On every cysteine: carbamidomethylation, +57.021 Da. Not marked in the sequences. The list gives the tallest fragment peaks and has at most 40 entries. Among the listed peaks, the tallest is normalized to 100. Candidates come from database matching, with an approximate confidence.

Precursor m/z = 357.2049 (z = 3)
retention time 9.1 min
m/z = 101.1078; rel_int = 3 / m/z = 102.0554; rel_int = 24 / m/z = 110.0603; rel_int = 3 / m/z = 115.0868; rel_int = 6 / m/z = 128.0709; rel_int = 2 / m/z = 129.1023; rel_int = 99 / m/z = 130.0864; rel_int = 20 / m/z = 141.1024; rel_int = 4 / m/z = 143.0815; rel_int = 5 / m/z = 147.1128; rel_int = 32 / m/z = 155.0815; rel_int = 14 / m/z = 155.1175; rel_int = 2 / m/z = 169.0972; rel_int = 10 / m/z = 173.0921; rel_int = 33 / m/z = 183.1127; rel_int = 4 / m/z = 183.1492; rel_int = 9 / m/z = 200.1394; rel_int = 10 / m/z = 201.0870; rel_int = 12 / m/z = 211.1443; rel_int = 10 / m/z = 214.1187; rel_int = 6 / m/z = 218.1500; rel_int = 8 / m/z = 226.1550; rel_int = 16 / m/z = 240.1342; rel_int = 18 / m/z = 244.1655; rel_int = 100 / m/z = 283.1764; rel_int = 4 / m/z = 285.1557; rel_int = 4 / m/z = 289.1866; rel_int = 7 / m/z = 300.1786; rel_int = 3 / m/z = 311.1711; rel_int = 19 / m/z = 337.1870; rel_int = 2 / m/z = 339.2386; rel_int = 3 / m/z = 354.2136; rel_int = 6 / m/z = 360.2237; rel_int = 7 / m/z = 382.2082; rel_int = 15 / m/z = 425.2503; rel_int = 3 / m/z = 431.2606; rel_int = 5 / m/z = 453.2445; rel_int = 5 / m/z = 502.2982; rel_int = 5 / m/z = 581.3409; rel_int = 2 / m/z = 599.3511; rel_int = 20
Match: AEAAKPAAAAAK
Confidence: 99%
Mods: none; Taxon: Drosophila melanogaster; Observed mass: 1068.593 Da
Peaks accounted for:
- 101.1078: imm(K)
- 102.0554: imm(E)
- 129.1023: y1-H2O
- 130.0864: y1-NH3
- 147.1128: y1
- 173.0921: a2
- 200.1394: y2-H2O
- 201.0870: b2
- 214.1187: internal AAA
- 218.1500: y2
- 240.1342: internal PAA
- 285.1557: internal AAAA
- 289.1866: y3
- 300.1786: y7(2+)
- 311.1711: b7-H2O(2+)
- 360.2237: y4
- 382.2082: b9-H2O(2+)
- 431.2606: y5
- 453.2445: b5-H2O
- 502.2982: y6
- 599.3511: y7

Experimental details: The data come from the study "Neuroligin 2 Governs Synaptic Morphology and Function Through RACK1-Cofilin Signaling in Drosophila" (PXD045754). The sample derives from Drosophila melanogaster. Recorded for this sample: extract: affinity pull-down. Peptides were produced with trypsin as the protease. Instrument: Q Exactive, HCD.